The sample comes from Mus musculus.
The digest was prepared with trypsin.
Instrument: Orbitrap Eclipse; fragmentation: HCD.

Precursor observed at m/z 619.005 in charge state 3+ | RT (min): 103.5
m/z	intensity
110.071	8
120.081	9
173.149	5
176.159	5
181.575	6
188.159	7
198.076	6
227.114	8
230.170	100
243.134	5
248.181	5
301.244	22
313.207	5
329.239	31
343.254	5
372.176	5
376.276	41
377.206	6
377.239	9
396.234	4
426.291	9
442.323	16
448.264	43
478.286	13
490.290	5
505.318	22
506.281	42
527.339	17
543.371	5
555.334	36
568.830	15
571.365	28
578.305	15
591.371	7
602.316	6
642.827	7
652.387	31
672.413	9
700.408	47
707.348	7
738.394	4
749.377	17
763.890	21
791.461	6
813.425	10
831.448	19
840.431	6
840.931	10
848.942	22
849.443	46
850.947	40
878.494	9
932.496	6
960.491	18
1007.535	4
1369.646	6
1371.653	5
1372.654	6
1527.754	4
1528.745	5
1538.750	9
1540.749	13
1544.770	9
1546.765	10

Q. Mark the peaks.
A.
- y1, 376.276
- y2, 505.318
- y3, 652.387
- y5^2, 448.264
- y7^2, 578.305
- y8^2, 642.827
- y9^2, 707.348
- y10^2, 763.890
- b1, 329.239
- b2, 442.323
- b3, 571.365
- b4, 700.408
- b5, 831.448
- b6, 960.491
- b8^2, 602.316
- y4-NH3, 791.461
- y4-NH3^2, 396.234
- y5-NH3, 878.494
- y6-NH3, 1007.535
- a1, 301.244
- a3, 543.371
- a4, 672.413
- a6, 932.496
- internal LE, 243.134
- internal LEE, 372.176
- F immonium, 120.081
- whole tag, 230.170

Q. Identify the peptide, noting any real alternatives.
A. [TMT6plex]-VLEEMESRFEK[TMT6plex] (99%)

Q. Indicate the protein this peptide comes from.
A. Protein lin-7 homolog C (Lin7c, O88952), residues 177 to 187.

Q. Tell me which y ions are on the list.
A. y1, y2, y3, y5, y7, y8, y9 and y10.

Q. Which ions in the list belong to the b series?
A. b1, b2, b3, b4, b5, b6 and b8.

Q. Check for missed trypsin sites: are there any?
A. 1 found, after R8.